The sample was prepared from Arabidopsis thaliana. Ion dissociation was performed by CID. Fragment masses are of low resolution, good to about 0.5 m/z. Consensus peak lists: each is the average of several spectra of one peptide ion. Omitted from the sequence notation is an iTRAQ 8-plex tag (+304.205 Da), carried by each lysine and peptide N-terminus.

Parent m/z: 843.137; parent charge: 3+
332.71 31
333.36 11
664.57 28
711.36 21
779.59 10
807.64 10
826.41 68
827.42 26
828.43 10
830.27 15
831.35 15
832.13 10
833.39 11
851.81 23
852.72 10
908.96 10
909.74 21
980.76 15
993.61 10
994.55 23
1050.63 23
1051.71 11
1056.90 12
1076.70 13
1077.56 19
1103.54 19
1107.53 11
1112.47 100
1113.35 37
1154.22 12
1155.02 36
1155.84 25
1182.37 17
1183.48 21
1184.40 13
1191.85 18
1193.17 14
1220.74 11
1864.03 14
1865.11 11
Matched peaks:
664.57  y3
332.71  y3(2+)
779.59  y4
993.61  y6
1050.63  y7
1220.74  y9
851.81  y14(2+)
908.96  y15(2+)
1076.70  y18(2+)
711.36  b4
826.41  b5
994.55  b7
1107.53  b8
1864.03  b16
827.42  b5 isotope
1051.71  y7 isotope
1865.11  b16 isotope
Best candidate: AGYDDPAIVTGIGTIDGKR (99%)
Mods: only the fixed ones | Molecular formula: C97[13C]14H183N29[15N]2O35 | Matched intensity: 42% | Protein's organism: Arabidopsis thaliana